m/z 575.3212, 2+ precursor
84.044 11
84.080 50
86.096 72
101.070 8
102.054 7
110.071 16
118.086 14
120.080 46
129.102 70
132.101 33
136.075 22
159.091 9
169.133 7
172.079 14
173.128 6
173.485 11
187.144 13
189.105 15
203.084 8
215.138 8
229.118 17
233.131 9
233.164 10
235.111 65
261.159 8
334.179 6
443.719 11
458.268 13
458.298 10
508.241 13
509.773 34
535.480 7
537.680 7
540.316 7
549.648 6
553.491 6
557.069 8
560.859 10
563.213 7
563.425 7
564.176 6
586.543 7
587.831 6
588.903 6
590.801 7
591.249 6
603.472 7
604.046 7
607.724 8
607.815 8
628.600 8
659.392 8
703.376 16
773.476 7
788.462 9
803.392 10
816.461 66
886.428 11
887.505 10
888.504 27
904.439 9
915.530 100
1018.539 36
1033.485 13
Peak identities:
132.101: y(1) +I
235.111: y(2) +C
334.179: y(3) +V
703.376: b(7)
816.461: b(8) +L
915.530: b(9) +V
458.268: b(9)++
1018.539: b(10) +C
509.773: b(10)++
788.462: a(8)
203.084: internal VC
233.164: internal LF-CO
261.159: internal LF
84.080: imm. K-NH3
86.096: imm. L/I
120.080: imm. F
Call: KLFADAGLVCI (0.90)
Theoretical neutral mass: 1148.6264 Da | Share of listed intensity explained: 52%

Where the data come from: Source species: Homo sapiens. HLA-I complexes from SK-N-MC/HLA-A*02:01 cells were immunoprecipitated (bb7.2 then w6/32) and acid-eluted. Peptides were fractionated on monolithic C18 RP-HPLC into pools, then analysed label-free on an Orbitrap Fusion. Sample conditions: run type: fraction series; strain: SK-N-MC expressing HLA-A*02:01; material: cells; health: Ewing sarcoma; treatment: interferon gamma; dose: 100 IU/mL; time: 24 h; extract: HLA class I peptides (bb7.2 immunoprecipitation); fraction: 5. Sample preparation did not include digestion with a protease. Spectra were acquired by HCD fragmentation; the instrument was Orbitrap Fusion.